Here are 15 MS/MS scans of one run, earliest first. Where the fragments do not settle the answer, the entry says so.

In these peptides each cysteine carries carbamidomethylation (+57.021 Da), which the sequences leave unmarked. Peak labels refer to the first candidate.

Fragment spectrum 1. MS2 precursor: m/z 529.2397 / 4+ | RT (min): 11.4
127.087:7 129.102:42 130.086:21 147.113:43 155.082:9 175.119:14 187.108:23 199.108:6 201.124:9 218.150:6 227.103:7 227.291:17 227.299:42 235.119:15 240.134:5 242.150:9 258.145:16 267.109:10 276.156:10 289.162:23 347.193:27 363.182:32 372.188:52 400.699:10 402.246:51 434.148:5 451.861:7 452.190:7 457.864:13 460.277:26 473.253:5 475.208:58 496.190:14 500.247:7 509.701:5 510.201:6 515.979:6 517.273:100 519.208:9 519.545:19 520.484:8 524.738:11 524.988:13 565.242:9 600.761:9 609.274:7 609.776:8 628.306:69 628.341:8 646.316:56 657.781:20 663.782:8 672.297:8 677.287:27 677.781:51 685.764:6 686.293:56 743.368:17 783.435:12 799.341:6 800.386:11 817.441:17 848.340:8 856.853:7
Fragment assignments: none made
Proposed sequence: no peptide assigned

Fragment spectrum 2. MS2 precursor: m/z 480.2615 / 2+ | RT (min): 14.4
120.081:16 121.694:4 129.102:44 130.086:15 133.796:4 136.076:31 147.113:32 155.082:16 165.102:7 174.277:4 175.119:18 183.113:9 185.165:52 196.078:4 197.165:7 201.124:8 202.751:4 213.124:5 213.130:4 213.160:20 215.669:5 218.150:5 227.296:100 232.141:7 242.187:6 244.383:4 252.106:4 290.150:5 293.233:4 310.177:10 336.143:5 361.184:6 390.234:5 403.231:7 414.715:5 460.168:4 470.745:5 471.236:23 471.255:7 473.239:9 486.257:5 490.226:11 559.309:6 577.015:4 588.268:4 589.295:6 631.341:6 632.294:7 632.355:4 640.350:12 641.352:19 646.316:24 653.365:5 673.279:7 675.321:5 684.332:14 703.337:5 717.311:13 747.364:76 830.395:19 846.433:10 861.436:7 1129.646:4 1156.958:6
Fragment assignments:
175.119,y1
290.150,y2
403.231,y3
646.316,y6
747.364,y7
846.433,y8
213.160,b2
486.257,b5
414.715,y8-H2O^2
185.165,a2
471.255,precursor-H2O^2
Proposed sequence: LVTDGALDR, probability 0.98
Elemental formula: C40H70N12O15
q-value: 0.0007
Likely co-fragmented peptide: KLEDYYK (2+), giving y1 147.113, b2 242.187, y2 310.177, y3 473.239, y4 588.268, y5 717.311, y6 830.395

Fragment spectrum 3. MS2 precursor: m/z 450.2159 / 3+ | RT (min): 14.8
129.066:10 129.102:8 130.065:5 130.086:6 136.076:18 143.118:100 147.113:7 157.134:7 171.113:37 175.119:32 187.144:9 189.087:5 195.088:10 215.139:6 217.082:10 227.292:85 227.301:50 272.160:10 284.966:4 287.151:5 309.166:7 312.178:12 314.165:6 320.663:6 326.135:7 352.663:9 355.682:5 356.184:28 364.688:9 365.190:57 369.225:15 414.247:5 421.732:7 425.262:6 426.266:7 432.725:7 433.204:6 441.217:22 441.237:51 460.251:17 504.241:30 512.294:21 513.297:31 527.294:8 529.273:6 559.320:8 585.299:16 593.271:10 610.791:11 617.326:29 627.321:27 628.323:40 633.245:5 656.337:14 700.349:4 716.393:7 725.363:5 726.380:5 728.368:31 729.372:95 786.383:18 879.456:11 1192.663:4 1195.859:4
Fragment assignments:
433.204,y3
504.241,y4
617.326,y5
309.166,y5^2
716.393,y6
879.456,y7
610.791,y10^2
129.066,b2
633.245,b6
136.076,immonium Y
Proposed sequence: GAM[+15.9949]GHYVLAERE, probability 0.90
Elemental formula: C57H89N17O19S
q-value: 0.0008
Taxon: Homo sapiens

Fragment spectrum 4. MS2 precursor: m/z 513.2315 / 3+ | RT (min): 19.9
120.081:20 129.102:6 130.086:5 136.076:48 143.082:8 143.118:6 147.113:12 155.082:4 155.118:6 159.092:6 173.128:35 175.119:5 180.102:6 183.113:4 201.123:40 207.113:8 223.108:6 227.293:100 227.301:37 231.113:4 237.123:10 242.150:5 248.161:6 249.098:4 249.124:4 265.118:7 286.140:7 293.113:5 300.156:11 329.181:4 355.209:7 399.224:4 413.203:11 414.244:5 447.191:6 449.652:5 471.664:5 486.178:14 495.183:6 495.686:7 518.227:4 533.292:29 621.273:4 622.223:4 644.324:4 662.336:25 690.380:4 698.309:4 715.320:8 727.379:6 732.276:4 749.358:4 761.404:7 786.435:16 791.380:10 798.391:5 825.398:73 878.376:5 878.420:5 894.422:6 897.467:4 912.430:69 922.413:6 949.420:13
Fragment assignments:
147.113,y1
355.209,y3
715.320,y6
878.376,y7
949.420,y8
698.309,y12^2
143.082,b2
129.102,y1-H2O
130.086,y1-NH3
201.123,y2-NH3
136.076,immonium Y
Proposed sequence: AAADLM[+15.9949]AYCEAHAK, probability 0.90
Elemental formula: C64H100N18O22S2
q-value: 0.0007
Taxon: Homo sapiens

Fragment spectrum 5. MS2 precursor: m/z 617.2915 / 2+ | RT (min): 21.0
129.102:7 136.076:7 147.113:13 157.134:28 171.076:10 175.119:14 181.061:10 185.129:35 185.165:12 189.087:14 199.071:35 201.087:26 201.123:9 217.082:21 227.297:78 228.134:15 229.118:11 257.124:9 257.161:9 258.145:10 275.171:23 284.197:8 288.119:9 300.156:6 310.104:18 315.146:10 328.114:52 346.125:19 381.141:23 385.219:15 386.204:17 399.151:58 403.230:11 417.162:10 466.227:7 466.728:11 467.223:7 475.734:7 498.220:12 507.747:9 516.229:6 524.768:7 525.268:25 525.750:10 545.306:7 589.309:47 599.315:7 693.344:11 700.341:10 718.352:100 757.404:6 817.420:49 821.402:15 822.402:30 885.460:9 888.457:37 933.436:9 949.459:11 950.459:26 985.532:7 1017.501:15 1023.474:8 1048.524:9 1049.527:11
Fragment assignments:
147.113,y1
275.171,y2
403.230,y3
589.309,y4
718.352,y5
817.420,y6
888.457,y7
1017.501,y8
217.082,b2
346.125,b3
417.162,b4
516.229,b5
129.102,y1-H2O
257.161,y2-H2O
258.145,y2-NH3
385.219,y3-H2O
386.204,y3-NH3
700.341,y5-H2O
199.071,b2-H2O
328.114,b3-H2O
399.151,b4-H2O
498.220,b5-H2O
189.087,a2
201.087,int EA
201.123,int VE-CO
229.118,int VE
257.124,int QQ
288.119,int SEA
300.156,int EAV
315.146,int WQ
Proposed sequence: ESEAVEWQQK, probability 0.99
Elemental formula: C53H80N14O20
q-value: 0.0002
Taxon: Homo sapiens

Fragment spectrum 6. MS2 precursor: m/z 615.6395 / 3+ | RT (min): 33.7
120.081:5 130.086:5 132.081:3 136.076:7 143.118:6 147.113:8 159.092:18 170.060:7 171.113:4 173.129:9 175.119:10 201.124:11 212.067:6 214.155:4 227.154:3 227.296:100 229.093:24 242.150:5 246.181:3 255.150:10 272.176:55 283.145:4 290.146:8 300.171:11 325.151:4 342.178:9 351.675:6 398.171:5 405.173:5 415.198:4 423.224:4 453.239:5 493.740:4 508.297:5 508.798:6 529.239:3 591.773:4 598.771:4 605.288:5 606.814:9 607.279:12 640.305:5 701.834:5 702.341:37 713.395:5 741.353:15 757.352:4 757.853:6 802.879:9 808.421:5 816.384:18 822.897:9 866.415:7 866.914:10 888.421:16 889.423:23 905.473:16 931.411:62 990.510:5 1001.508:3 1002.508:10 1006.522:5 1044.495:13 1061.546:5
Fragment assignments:
147.113,y1
246.181,y2
808.421,y8
905.473,y9
453.239,y9^2
1006.522,y10
701.834,y14^2
822.897,y16^2
866.415,y17^2
201.124,b2
130.086,y1-NH3
757.352,y15-H2O^2
173.129,a2
136.076,immonium Y
757.853,y15-H2O^2 M+1
866.914,y17^2 M+1
Proposed sequence: LSLEGDHSTPPSAYGSVK, probability 0.90
Elemental formula: C80H125N21O29
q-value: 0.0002
Likely co-fragmented peptide: WIDNPTVDDR (2+), giving y1 175.119, y2 290.146, b2 300.171, y3 405.173, b3 415.198, b4 529.239, y5 605.288, y6 702.341, y7 816.384, y8 931.411, y9 1044.495

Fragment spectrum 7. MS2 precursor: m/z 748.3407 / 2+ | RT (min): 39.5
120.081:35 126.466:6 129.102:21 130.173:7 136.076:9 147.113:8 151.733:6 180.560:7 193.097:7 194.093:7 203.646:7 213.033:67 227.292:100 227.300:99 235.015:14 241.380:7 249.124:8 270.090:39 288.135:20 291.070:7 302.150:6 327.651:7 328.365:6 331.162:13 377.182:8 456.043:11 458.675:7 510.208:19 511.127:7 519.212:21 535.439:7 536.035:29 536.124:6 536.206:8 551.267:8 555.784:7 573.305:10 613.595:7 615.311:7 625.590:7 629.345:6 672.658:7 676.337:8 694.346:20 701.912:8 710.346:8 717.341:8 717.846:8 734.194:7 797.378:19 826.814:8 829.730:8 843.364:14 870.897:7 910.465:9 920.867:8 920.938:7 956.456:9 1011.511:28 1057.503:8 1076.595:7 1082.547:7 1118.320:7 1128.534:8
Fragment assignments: none made
Proposed sequence: no reliable match

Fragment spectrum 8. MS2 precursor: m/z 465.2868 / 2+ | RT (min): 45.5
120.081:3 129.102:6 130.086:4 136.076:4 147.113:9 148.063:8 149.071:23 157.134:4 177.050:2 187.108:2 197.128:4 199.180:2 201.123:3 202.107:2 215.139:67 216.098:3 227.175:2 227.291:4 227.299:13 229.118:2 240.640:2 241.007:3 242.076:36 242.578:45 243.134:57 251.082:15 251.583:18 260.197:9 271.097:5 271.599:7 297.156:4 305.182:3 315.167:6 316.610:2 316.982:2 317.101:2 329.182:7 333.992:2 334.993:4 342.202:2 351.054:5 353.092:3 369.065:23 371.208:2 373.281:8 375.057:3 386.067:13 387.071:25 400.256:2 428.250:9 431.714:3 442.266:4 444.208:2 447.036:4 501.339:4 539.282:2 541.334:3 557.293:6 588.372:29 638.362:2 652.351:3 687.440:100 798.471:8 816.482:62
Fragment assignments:
147.113,y1
260.197,y2
373.281,y3
501.339,y4
588.372,y5
687.440,y6
816.482,y7
243.134,b2
342.202,b3
557.293,b5
129.102,y1-H2O
130.086,y1-NH3
798.471,y7-H2O
539.282,b5-H2O
215.139,a2
187.108,int VS
199.180,int LL-CO
201.123,int EV-CO
216.098,int SQ
227.175,int LL
229.118,int EV
297.156,int VSQ-H2O
315.167,int VSQ
329.182,int SQL
428.250,int VSQL
442.266,int SQLL
444.208,int EVSQ
Proposed sequence: IEVSQLLK, probability 0.95
Elemental formula: C42H76N10O13
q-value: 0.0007

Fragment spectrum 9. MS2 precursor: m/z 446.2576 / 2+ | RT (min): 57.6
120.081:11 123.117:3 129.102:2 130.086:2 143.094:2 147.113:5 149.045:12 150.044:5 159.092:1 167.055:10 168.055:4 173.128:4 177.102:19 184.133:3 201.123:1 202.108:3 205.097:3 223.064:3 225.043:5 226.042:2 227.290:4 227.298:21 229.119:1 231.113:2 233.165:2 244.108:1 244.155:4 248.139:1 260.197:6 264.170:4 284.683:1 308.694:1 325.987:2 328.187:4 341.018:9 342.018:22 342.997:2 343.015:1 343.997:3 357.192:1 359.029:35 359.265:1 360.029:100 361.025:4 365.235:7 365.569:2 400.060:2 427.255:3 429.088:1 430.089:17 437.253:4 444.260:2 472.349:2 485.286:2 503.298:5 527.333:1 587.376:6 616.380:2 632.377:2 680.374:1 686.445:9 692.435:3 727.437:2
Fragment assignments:
147.113,y1
260.197,y2
503.298,y4
616.380,y5
308.694,y5^2
129.102,y1-H2O
130.086,y1-NH3
485.286,y4-H2O
248.139,a2
437.253,precursor-H2O^2
120.081,immonium F
159.092,immonium W
Proposed sequence: QFLGWLK, probability 0.90
Elemental formula: C45H66N10O9
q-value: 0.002
Taxon: Homo sapiens

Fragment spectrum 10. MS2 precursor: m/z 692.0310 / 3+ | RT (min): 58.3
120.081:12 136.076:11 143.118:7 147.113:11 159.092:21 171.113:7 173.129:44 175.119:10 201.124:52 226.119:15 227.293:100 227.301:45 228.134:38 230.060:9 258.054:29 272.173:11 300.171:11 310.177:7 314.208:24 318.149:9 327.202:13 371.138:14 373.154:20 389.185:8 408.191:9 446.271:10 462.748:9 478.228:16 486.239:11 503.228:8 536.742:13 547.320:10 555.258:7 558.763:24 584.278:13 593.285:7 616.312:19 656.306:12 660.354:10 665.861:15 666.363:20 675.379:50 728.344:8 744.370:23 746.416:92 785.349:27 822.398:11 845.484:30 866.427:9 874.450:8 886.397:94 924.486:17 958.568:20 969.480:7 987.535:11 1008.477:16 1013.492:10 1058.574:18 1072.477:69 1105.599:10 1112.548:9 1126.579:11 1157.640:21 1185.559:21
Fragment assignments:
175.119,y1
446.271,y4
547.320,y5
675.379,y7
746.416,y8
845.484,y9
958.568,y10
1105.599,y11
665.861,y13^2
171.113,b2
318.149,b3
389.185,b4
503.228,b5
616.312,b6
744.370,b7
969.480,b9
143.118,a2
228.134,int VAG
373.154,int PQM[+15.9949]
486.239,int PQM[+15.9949]L
666.363,y13^2 M+1
Proposed sequence: VAM[+15.9949]ANIQPQM[+15.9949]LVAGATSIAR, probability 0.99
Elemental formula: C87H152N26O28S2
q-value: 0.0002
Taxon: Homo sapiens

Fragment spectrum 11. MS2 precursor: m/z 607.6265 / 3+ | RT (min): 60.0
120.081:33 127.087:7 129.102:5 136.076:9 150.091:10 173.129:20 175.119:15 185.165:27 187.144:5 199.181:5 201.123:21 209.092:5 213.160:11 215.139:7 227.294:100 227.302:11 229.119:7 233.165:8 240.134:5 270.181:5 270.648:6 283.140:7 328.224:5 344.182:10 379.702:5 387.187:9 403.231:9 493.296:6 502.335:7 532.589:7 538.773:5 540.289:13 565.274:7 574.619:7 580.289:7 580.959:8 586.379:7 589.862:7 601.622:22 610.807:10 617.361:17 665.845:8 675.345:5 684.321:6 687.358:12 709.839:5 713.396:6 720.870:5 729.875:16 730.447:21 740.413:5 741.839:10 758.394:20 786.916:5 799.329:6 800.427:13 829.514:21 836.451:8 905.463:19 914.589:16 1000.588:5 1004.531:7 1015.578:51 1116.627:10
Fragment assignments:
175.119,y1
403.231,y3
540.289,y4
270.648,y4^2
687.358,y5
344.182,y5^2
758.394,y6
379.702,y6^2
905.463,y7
1004.531,y8
610.807,y10^2
684.321,y11^2
741.839,y12^2
532.589,y13^3
709.839,y12-CH4SO^2
209.092,b2-NH3
799.329,b7-H2O
601.622,precursor-H2O^3
120.081,immonium F
Proposed sequence: QPLDM[+15.9949]SEVFAFHLDR, probability 0.99
Elemental formula: C81H121N21O25S
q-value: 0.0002
Taxon: Homo sapiens
Likely co-fragmented peptide: VTGEVLDILTR (2+), giving b2 201.123, b4 387.187, y4 502.335, y5 617.361, y6 730.447, y7 829.514, y9 1015.578, y10 1116.627

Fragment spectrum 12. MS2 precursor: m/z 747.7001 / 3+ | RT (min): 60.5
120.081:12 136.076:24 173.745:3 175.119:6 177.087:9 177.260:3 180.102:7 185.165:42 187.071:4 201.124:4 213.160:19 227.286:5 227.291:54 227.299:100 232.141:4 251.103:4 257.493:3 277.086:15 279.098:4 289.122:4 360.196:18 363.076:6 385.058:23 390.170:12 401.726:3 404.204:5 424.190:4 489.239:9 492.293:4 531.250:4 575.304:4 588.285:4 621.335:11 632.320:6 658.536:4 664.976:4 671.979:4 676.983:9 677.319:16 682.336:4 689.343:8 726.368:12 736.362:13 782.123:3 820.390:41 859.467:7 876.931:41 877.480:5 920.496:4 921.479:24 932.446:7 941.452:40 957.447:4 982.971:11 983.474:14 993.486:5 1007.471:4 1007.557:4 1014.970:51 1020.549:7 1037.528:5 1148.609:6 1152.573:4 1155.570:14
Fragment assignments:
175.119,y1
232.141,y2
492.293,y4
621.335,y5
736.362,y6
921.479,y8
1020.549,y9
1148.609,y10
632.320,y11^2
689.343,y12^2
820.390,y14^2
876.931,y15^2
941.452,y16^2
1014.970,y17^2
676.983,y17^3
213.160,b2
360.196,b3
489.239,b4
932.446,y16-H2O^2
982.971,y17-CH4SO^2
185.165,a2
726.368,precursor-CH4SO^3
277.086,int M[+15.9949]E
390.170,int IM[+15.9949]E
120.081,immonium F
677.319,y17^3 M+1
983.474,y17-CH4SO^2 M+1
Proposed sequence: VIM[+15.9949]ELFDNDQVGKDEFLGR, probability 0.99
Elemental formula: C98H153N25O33S
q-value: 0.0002
Taxon: Homo sapiens

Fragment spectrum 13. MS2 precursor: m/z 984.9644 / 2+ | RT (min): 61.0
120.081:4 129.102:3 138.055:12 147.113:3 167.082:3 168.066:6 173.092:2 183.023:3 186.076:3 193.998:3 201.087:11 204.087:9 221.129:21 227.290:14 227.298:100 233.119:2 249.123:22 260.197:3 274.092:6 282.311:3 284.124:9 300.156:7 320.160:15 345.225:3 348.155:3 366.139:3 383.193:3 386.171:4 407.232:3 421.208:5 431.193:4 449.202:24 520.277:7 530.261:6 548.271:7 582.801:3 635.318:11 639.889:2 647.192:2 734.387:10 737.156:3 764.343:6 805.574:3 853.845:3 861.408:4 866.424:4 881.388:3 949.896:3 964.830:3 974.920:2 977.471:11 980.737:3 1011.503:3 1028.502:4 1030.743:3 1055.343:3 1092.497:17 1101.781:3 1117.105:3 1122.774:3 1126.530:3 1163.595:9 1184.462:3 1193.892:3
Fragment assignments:
147.113,y1
260.197,y2
407.232,y3
635.318,y5
734.387,y6
977.471,y8
1092.497,y9
249.123,b2
320.160,b3
449.202,b4
548.271,b5
764.343,b7
129.102,y1-H2O
1028.502,y9-CH4SO
431.193,b4-H2O
530.261,b5-H2O
221.129,a2
421.208,a4
520.277,a5
300.156,int AEV
348.155,int FAE
120.081,immonium F
Proposed sequence: TFAEVTDLDNEVNNM[+15.9949]LK, probability 0.99
Elemental formula: C83H133N21O32S
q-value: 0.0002
Taxon: Homo sapiens

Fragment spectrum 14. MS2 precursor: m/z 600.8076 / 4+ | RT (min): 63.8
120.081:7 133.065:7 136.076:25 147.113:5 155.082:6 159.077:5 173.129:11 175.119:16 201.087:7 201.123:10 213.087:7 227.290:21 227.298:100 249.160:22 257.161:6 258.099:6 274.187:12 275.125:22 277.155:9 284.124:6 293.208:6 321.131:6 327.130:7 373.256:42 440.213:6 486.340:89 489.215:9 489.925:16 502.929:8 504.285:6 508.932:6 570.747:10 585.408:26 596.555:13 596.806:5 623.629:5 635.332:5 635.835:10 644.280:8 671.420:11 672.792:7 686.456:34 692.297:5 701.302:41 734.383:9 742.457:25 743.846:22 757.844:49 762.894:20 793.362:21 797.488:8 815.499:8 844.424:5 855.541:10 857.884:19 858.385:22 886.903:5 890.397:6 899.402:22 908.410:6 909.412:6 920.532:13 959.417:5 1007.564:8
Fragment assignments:
175.119,y1
274.187,y2
373.256,y3
486.340,y4
585.408,y5
293.208,y5^2
686.456,y6
815.499,y7
275.125,b2
489.215,b8^2
570.747,b9^2
644.280,b10^2
672.792,b11^2
701.302,b12^2
757.844,b13^2
793.362,b14^2
857.884,b15^2
908.410,b16^2
257.161,y2-NH3
797.488,y7-H2O
959.417,b8-H2O
692.297,b12-H2O^2
899.402,b16-H2O^2
596.555,precursor-NH3^4
173.129,int TV-CO
201.087,int AE
201.123,int TV
249.160,int LY-CO
277.155,int LY
120.081,immonium F
136.076,immonium Y
596.806,precursor-NH3^4 M+1
858.385,b15^2 M+1
Proposed sequence: HHSDLYSHYFGGLAETVLVVR, probability 0.99
Elemental formula: C110H162N30O31
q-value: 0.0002
Taxon: Homo sapiens

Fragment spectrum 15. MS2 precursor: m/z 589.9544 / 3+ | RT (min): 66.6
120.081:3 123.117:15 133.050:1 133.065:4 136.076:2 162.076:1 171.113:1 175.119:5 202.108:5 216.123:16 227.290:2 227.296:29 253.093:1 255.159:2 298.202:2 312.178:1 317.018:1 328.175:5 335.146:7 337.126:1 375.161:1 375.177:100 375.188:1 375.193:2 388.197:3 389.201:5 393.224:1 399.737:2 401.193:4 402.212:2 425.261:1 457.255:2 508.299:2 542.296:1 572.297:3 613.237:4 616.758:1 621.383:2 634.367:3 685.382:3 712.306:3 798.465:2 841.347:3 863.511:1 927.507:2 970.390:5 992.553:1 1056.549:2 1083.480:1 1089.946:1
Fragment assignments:
175.119,y1
312.178,y2
425.261,y3
572.297,y4
685.382,y5
798.465,y6
399.737,y6^2
927.507,y7
1056.549,y8
253.093,b2
613.237,b5
712.306,b6
841.347,b7
970.390,b8
1083.480,b9
508.299,y4-CH4SO
621.383,y5-CH4SO
863.511,y7-CH4SO
992.553,y8-CH4SO
Proposed sequence: HDSSWVEELLM[+15.9949]LHR, probability 0.90
Elemental formula: C77H118N22O24S
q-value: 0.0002
Taxon: Homo sapiens

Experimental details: The origin of the sample is Homo sapiens. Tissue was pulverised and extracted in RIPA buffer. EVs were isolated by collagenase digestion, size exclusion chromatography and density gradient ultracentrifugation. Digestion used the PreOmics iST kit (Lys-C/trypsin). Label-free LC-MS/MS was run on an Orbitrap Exploris 480. Digest: trypsin. Instrument: Orbitrap Exploris 480 (fragmentation by HCD).